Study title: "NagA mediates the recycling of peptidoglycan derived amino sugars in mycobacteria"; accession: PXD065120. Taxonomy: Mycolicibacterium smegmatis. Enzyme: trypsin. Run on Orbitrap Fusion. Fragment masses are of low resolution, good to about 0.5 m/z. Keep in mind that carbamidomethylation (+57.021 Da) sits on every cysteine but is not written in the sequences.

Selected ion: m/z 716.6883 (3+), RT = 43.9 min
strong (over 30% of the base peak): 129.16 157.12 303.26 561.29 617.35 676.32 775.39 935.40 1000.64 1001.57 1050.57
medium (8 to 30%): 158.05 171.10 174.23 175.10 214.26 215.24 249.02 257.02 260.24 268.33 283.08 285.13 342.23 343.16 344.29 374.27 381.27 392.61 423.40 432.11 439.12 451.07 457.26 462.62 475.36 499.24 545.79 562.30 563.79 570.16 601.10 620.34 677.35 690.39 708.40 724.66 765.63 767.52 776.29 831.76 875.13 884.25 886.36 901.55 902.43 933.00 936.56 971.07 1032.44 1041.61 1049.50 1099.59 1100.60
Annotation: 175.10 = y1, 303.26 = y3, 432.11 = y4, 561.29 = y5, 676.32 = y6, 775.39 = y7, 935.40 = y8, 1049.50 = y9, 884.25 = y16^2, 157.12 = b2, 285.13 = b3, 620.34 = b6, 901.55 = b9, 1000.64 = b10, 1099.59 = b11, 1032.44 = y9-NH3, 129.16 = a2, 562.30 = y5 13C, 677.35 = y6 13C, 776.29 = y7 13C, 936.56 = y8 13C, 1001.57 = b10 13C, 1100.60 = b11 13C
Best match: GVQPTHPIAVVNCVDEEGAR - 0.99
Mods: only the fixed ones
Theoretical neutral mass: 2147.0430 Da
Explained intensity: 51%
Backbone bonds with an ion: 14 of 19
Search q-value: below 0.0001
Protein match: N-carbamoyl-L-amino acid hydrolase (MSMEG_1180, A0QRN4)
Neutral mass: 2147.043 Da